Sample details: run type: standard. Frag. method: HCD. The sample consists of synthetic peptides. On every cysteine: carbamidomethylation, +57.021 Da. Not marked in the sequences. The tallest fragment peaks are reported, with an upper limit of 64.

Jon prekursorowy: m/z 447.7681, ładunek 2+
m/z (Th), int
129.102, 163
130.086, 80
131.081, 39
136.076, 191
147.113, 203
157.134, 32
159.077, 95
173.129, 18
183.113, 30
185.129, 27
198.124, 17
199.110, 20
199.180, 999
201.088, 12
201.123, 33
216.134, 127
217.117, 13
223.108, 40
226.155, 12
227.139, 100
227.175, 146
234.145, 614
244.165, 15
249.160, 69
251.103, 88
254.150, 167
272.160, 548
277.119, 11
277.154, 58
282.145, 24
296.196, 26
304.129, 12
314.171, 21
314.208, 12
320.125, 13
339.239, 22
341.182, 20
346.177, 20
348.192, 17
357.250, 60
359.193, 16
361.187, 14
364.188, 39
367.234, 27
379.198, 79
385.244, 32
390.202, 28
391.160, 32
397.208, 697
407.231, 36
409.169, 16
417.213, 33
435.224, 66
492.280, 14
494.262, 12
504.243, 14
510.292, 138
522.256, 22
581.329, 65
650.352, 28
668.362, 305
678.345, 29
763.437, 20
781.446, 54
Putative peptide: LLSAIYSK
Confidence: 0.99
Modified residues: none; Elemental formula: C42H71N9O12; Monoisotopic mass: 893.5222 Da; Precursor mass error: -0.6 ppm; Precursor neutral mass: 893.522 Da
Assignments: 129.102 y1-H2O, 130.086 y1-NH3, 131.081 internal SA-CO, 136.076 imm. Y, 147.113 y1, 157.134 internal AI-CO, 159.077 internal SA, 173.129 internal LS-CO, 183.113 internal LS-H2O, 185.129 internal AI, 199.180 a2, 201.123 internal LS, 216.134 y2-H2O, 217.117 y2-NH3, 223.108 internal YS-CO, 227.175 b2, 234.145 y2, 249.160 internal IY-CO, 251.103 internal YS, 254.150 internal LSA-H2O, 272.160 internal LSA, 277.154 internal IY, 296.196 b3-H2O, 314.208 b3, 346.177 internal IYS-H2O, 348.192 internal AIY, 357.250 a4, 364.188 internal IYS, 367.234 b4-H2O, 379.198 y3-H2O, 385.244 b4, 397.208 y3, 435.224 internal SAIY, 492.280 y4-H2O, 510.292 y4, 581.329 y5, 650.352 y6-H2O, 668.362 y6, 763.437 y7-H2O, 781.446 y7